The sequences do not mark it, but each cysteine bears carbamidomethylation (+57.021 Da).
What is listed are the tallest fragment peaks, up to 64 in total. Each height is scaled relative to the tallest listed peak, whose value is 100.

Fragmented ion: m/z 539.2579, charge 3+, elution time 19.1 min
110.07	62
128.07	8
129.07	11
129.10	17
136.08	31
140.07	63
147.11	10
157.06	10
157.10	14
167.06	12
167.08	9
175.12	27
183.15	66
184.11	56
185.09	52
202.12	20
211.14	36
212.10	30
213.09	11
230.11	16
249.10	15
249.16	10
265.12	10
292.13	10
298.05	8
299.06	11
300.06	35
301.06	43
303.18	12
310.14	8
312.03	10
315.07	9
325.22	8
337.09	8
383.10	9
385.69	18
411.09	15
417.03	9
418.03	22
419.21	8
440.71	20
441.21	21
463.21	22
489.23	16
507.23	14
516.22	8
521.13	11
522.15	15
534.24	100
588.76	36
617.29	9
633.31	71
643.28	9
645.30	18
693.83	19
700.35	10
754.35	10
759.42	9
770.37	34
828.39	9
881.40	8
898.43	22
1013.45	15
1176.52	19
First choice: QTPLYDQHVACGAR
ID confidence: 0.99
Calculated monoisotopic mass: 1614.7573 Da | Precursor error: -3.3 ppm | Explained intensity: 58% | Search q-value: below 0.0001 | Observed mass: 1614.752 Da | Stretches of unproven order: Q1-T2, G12-A13
Peak labels: 110.07 (Imm-H), 129.07 (internal-GA), 136.08 (Imm-Y), 175.12 (y1), 183.15 (internal-PL-CO), 202.12 (a2), 211.14 (internal-PL), 212.10 (b2-H2O), 213.09 (b2-NH3), 230.11 (b2), 303.18 (y3), 310.14 (b3-NH3), 385.69 (y7 2+), 441.21 (y8-NH3 2+), 463.21 (y4), 489.23 (internal-PLYD), 507.23 (y9 2+), 534.24 (y5), 588.76 (y10 2+), 617.29 (internal-PLYDQ), 633.31 (y6), 645.30 (y11 2+), 693.83 (y12 2+), 754.35 (internal-PLYDQH), 770.37 (y7), 828.39 (b7-H2O), 881.40 (y8-NH3), 898.43 (y8), 1013.45 (y9), 1176.52 (y10)

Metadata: Proteins were digested with trypsin. Instrument used: Q Exactive. Fragmentation used: HCD.